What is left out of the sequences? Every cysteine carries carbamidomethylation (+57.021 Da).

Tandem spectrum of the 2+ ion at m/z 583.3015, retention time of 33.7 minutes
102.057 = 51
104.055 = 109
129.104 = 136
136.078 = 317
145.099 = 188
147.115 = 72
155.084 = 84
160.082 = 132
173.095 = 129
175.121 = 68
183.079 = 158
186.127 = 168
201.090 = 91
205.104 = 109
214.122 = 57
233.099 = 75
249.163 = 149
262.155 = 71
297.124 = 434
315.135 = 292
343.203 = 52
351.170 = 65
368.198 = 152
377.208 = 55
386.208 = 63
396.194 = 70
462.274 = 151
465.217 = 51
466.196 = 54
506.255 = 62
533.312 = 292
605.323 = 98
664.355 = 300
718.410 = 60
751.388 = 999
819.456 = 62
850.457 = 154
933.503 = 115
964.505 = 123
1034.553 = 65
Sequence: MTNTLVETEK
Certainty: 0.90
Error: +16.1 ppm; Backbone bonds with an ion: 8 of 9
Ions assigned: {"immonium E": 102.057, "immonium M": 104.055, "y1-H2O": 129.104, "y1": 147.115, "a2": 205.104, "b2": 233.099, "y3": 377.208, "y4": 506.255, "y5": 605.323, "y6": 718.410, "y7": 819.456, "y8": 933.503, "y9": 1034.553}

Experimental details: Sample conditions: material: bacterial cells; medium: meat simulation medium; time: exponential growth phase. Cleaved with trypsin. Fragmentation: HCD; instrument: Q Exactive HF-X.